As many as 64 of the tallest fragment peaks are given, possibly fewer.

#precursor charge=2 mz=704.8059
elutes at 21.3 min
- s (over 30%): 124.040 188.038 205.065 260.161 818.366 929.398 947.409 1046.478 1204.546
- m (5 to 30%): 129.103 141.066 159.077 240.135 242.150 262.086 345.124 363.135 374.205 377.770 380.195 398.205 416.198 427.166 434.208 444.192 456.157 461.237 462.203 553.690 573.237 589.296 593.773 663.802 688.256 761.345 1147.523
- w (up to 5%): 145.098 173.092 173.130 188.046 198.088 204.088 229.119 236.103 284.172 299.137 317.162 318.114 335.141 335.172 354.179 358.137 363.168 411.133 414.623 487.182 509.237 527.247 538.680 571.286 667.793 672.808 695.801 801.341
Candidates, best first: {"GM[+15.9949]GTVEGGDQSNP[+15.9949]K": 0.75}
Labelled peaks:
129.10	y1-H2O+
141.07	b2-CH4SO+
159.08	int(GT)
198.09	b3-CH4SO+
205.07	b2+
229.12	int(VE)
242.15	y2-H2O+
260.16	y2+
262.09	b3+
299.14	b4-CH4SO+
335.14	a4+
345.12	b4-H2O+
358.14	int(GGDQ)
363.14	b4+
374.21	y3+
398.21	b5-CH4SO+
434.21	a5+
444.19	b5-H2O+
461.24	y4+
462.20	b5+
527.25	b6-CH4SO+
571.29	y5-H2O+
573.24	b6-H2O+
589.30	y5+
593.77	y12-H2O++
672.81	precursor-CH4SO++
695.80	precursor-H2O++
761.35	y7+
801.34	y8-NH3+
818.37	y8+
929.40	y9-H2O+
947.41	y9+
1046.48	y10+
1147.52	y11+
1204.55	y12+

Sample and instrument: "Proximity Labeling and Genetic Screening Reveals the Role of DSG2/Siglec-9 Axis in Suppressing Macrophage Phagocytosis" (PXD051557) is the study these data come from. Source species: Homo sapiens. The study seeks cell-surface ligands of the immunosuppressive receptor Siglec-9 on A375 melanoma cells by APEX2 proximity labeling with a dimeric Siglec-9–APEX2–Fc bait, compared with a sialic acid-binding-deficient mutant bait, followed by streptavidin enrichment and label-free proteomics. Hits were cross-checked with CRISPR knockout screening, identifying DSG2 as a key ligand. Experimental condition: strain: A375 melanoma cell line; material: cells; extract: streptavidin enrichment of biotinylated proteins. Protease for the digest: trypsin. Instrument: Q Exactive, HCD.